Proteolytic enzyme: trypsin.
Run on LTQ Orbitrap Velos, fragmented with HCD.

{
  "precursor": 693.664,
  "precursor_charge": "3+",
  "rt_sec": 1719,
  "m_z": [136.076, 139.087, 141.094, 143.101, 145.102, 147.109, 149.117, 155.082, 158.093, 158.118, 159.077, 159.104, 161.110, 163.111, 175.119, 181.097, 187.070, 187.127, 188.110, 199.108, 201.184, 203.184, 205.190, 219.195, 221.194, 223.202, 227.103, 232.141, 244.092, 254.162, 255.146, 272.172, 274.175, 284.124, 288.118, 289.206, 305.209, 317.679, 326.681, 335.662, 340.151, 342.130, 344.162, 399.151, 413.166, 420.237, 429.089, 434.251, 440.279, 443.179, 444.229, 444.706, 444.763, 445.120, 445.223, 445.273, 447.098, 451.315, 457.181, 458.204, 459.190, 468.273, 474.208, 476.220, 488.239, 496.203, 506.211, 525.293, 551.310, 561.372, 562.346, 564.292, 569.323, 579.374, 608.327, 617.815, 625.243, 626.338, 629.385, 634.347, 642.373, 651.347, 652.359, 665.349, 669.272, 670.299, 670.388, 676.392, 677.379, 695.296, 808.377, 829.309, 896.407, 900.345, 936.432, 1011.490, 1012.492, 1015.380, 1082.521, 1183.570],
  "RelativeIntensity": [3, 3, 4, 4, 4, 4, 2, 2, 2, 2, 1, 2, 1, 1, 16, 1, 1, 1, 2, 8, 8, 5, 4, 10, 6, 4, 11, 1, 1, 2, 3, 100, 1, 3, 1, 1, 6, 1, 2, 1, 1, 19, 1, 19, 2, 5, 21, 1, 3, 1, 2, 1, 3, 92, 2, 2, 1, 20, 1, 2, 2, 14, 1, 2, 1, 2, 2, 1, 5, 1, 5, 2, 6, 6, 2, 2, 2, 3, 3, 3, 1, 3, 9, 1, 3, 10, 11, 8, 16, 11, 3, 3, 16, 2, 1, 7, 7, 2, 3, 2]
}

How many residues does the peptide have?
Peptide length = 16 residues.

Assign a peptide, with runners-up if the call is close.
(+304.21)-YTTPEDATPEPGEDPR (prob. 0.99)

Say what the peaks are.
Imm-Y (136.076), y1-NH3 (158.093), y1 (175.119), y2-H2O (254.162), y2-NH3 (255.146), y2 (272.172), int EPG (284.124), int DAT (288.118), tag ion (305.209), y6(2+) (335.662), int PED (342.130), int PGED (399.151), int PEDA (413.166), a1 (440.279), int TPED (443.179), b1 (468.273), int PGEDP (496.203), b2-H2O (551.310), b2 (569.323), int PEPGED (625.243), a3 (642.373), b3-H2O (652.359), y6 (670.299), b3 (670.388), y8 (896.407), b6 (1011.490), b6 iso1 (1012.492), b7 (1082.521), b8 (1183.570)

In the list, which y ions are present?
y1, y2, y6 and y8.